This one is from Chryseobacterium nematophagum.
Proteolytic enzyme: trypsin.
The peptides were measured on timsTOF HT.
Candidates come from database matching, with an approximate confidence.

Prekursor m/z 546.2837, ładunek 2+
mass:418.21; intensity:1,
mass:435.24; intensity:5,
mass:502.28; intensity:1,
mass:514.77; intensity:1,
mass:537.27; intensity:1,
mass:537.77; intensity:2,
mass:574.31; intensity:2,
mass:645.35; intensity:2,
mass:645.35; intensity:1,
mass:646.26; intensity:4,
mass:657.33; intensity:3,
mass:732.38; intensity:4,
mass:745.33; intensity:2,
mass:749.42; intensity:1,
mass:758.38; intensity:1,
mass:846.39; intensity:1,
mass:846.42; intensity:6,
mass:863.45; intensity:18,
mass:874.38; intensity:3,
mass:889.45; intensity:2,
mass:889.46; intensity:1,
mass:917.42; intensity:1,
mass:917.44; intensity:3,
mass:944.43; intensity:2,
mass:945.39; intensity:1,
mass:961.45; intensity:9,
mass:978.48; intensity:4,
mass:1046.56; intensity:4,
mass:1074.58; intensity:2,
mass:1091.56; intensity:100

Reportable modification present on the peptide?
No, nothing to report.

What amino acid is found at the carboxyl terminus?
That is arginine (R).

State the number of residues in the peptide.
A total of 9 residues.

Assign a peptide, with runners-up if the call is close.
IDNSARPYR
Confidence: 99%

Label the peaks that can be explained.
precursor = 1091.56, y7 = 863.45, y8-NH3 = 961.45, y7-NH3 = 846.42, y3 = 435.24, y8 = 978.48, y6-NH3 = 732.38, b6 = 657.33, b8 = 917.44, precursor-NH3^2 = 537.77, y5-NH3 = 645.35, a8 = 889.45, y4-NH3 = 574.31, y6 = 749.42, y3-NH3 = 418.21, precursor-H2O^2 = 537.27

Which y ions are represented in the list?
y3, y6, y7 and y8.